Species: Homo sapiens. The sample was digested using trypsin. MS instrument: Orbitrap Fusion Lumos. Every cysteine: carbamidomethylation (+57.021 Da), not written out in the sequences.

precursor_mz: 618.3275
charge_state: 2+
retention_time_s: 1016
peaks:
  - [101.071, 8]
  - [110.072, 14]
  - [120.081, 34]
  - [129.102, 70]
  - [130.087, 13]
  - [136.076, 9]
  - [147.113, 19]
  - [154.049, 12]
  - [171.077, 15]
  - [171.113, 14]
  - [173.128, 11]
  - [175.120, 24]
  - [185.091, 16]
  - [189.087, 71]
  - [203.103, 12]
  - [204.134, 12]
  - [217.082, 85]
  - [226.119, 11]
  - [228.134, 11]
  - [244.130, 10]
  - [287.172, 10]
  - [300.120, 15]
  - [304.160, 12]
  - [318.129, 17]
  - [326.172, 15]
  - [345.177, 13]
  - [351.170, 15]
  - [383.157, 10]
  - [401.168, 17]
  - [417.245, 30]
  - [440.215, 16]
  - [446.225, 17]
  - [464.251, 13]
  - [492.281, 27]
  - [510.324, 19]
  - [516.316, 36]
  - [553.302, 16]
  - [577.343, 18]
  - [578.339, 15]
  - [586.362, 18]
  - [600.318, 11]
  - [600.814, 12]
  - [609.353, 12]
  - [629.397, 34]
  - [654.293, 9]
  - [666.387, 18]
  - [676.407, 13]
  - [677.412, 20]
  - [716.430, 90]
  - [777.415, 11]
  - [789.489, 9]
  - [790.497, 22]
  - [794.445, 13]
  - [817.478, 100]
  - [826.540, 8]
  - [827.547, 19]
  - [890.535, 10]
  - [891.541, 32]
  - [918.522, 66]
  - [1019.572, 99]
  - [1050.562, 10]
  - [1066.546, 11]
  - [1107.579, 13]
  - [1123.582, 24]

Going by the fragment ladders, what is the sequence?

From precursor m/z 618.3275 and charge 2+, the neutral mass comes to 1234.640 Da.

Starting from water plus a proton (19.018), the y series reads from the C-terminus:
y1 175.120: +156.102 = R
y2 304.160: +129.040 = E
y3 417.245: +113.085 = L/I
y4 516.316: +99.071 = V
y5 629.397: +113.081 = L/I
y6 716.430: +87.033 = S
y7 817.478: +101.048 = T
y8 918.522: +101.044 = T
y9 1019.572: +101.050 = T
Gap between the last y ion and the whole peptide (MH+): 216.08 = a mass that would fit D + T, or E + S

For the b series, read from the N-terminus and start from a proton (1.007):
b2 217.082: +216.075 = a mass that would fit D + T, or E + S
b3 318.129: +101.047 = T

Reading, N- to C-terminus: <gap 216.075>TTTSLVLER (unresolved stretches are given as masses). Mass does not tell L from I, so L stands for either.

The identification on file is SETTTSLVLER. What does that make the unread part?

216.075 Da is SE, whose residues add up to 216.075.
The peptide's calculated mass is 1234.640 Da.

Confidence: very strong, 99%
Identified fragments:
m/z 175.120: y1
m/z 304.160: y2
m/z 417.245: y3
m/z 516.316: y4
m/z 629.397: y5
m/z 716.430: y6
m/z 817.478: y7
m/z 918.522: y8
m/z 1019.572: y9
m/z 217.082: b2
m/z 318.129: b3
m/z 300.120: b3-18
m/z 401.168: b4-18
m/z 189.087: a2
m/z 185.091: int. TT-18
m/z 203.103: int. TT